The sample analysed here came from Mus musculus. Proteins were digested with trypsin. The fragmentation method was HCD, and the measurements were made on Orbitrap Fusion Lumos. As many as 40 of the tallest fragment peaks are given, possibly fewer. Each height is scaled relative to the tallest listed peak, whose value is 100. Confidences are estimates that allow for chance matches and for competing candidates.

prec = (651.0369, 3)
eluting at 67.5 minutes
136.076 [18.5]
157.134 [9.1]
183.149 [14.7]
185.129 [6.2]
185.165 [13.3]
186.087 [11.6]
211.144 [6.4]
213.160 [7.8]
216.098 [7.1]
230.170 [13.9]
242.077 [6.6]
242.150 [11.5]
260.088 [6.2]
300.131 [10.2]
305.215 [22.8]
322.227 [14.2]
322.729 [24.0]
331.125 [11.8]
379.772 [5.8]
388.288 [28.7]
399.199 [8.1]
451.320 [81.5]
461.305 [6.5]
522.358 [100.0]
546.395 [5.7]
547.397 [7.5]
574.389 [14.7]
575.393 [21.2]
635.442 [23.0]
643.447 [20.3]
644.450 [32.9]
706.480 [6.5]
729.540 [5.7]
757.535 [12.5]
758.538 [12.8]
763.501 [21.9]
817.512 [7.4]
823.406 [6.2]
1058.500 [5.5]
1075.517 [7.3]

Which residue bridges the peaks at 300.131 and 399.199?
The separation is 99.068, consistent with valine (V) at residue mass 99.068.

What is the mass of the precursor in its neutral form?
It is 1950.089 Da, since (m/z − 1.00728) × 3 gives that value.

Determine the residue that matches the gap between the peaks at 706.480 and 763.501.
Subtraction gives 57.021, which matches the residue mass of glycine (G) (57.021).

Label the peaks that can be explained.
[(451.320, "y1"), (522.358, "y2"), (635.442, "y3"), (706.480, "y4"), (763.501, "y5"), (186.087, "b2"), (300.131, "b3"), (399.199, "b4"), (1075.517, "b10"), (823.406, "b8-H2O"), (1058.500, "b10-NH3"), (157.134, "internal-AI-CO"), (185.129, "internal-AI"), (242.150, "internal-AIG"), (136.076, "immonium Y"), (305.215, "whole tag")]

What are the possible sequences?
  GQNVQQVSYAIGALAK[TMTpro]	99%

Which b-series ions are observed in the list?
b2, b3, b4 and b10.

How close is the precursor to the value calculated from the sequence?
That is an error of +1.5 ppm, since the calculated m/z is 651.0359.

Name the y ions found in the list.
y1, y2, y3, y4 and y5.

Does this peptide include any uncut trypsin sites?
No.